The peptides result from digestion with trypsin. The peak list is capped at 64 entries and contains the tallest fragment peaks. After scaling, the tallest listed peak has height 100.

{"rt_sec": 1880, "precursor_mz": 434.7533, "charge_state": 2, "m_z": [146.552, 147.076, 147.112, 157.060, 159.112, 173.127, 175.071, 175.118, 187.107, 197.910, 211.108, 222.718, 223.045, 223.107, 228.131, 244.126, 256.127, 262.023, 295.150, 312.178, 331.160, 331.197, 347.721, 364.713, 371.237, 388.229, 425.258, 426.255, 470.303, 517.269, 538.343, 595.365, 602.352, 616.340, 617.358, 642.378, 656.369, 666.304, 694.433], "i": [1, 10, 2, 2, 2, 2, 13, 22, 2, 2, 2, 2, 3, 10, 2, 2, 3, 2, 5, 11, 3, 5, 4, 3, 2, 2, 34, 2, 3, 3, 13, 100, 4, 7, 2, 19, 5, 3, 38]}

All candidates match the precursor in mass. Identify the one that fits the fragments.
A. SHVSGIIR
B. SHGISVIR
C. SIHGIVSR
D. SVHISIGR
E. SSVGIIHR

E
Matched ions (b and y): 1 for A, 1 for B, 1 for C, 2 for D and 9 for E.

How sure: 0.99
Peak assignments: 147.08 [a(2)], 157.06 [b(2)-H2O], 159.11 [int. SV-CO], 175.07 [b(2)], 175.12 [y(1)], 187.11 [int. SV], 244.13 [int. SVG], 256.13 [b(3)-H2O], 295.15 [y(2)-NH3], 312.18 [y(2)], 331.16 [b(4)], 347.72 [y(6)^2], 425.26 [y(3)], 538.34 [y(4)], 595.37 [y(5)], 694.43 [y(6)]